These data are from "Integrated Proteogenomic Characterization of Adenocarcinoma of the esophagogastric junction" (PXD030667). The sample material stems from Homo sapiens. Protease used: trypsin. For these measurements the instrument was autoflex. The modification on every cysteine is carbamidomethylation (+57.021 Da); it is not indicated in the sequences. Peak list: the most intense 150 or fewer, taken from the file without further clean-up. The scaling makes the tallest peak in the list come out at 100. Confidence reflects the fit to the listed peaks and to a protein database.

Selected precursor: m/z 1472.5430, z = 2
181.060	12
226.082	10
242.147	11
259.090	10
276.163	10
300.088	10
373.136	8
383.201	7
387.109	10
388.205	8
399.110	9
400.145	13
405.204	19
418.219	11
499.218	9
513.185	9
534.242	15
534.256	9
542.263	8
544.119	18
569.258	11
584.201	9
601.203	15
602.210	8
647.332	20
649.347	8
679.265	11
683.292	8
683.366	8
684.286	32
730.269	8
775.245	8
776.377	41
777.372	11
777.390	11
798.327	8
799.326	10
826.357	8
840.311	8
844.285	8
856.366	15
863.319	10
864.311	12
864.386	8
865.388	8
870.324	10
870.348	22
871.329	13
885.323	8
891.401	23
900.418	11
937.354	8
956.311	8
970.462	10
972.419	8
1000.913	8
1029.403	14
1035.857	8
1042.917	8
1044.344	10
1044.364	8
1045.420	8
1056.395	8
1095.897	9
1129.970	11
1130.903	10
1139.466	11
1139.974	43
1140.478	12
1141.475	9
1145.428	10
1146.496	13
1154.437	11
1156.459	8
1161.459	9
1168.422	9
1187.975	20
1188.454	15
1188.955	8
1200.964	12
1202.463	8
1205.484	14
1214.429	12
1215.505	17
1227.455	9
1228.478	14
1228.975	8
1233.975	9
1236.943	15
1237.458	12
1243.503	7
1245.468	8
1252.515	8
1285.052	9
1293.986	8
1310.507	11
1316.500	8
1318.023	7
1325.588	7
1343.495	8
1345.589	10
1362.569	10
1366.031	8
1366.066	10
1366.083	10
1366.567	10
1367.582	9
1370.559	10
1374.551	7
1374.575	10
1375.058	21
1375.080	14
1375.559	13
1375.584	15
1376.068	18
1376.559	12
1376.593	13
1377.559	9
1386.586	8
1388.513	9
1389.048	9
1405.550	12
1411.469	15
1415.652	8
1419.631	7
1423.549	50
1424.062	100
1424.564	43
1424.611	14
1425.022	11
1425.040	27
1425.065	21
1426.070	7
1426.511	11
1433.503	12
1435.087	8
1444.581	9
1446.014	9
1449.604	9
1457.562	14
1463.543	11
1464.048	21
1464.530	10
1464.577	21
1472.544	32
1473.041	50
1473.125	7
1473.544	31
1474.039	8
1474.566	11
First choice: VEENPDADSDFDAKS[Phospho]S[Phospho]ADDEIEETR (prob. 98%)
Error: -4.8 ppm
Share of listed intensity explained: 35%
Cleavages seen: 14 of 24
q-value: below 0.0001
Protein: Nuclear speckle splicing regulatory protein 1 (NSRP1, Q9H0G5)
Protein positions: 240-264
Assigned peaks: 276.16 y2+, 373.14 internal EEN, 405.20 y3+, 534.26 y4+, 569.26 b5+, 647.33 y5+, 684.29 b6+, 776.38 y6+, 863.32 y14++, 870.35 b8+, 885.32 b16-H3PO4++, 891.40 y7+, 1035.86 b19-H3PO4++, 1130.90 y19++, 1146.50 y10-H3PO4+, 1187.98 y21-H3PO4++, 1202.46 b11-NH3+, 1227.46 y10-NH3+, 1236.94 y21++, 1293.99 y22++, 1316.50 b12-H2O+, 1388.51 b13-NH3+, 1405.55 b13+, 1411.47 y11+, 1423.55 precursor-H3PO4++, 1424.06 precursor-H3PO4++ iso1, 1424.56 precursor-H3PO4++ iso2, 1463.54 precursor-H2O++, 1464.05 precursor-NH3++, 1472.54 precursor++, 1473.04 precursor++ iso1, 1473.54 precursor++ iso2, 1474.04 precursor++ iso3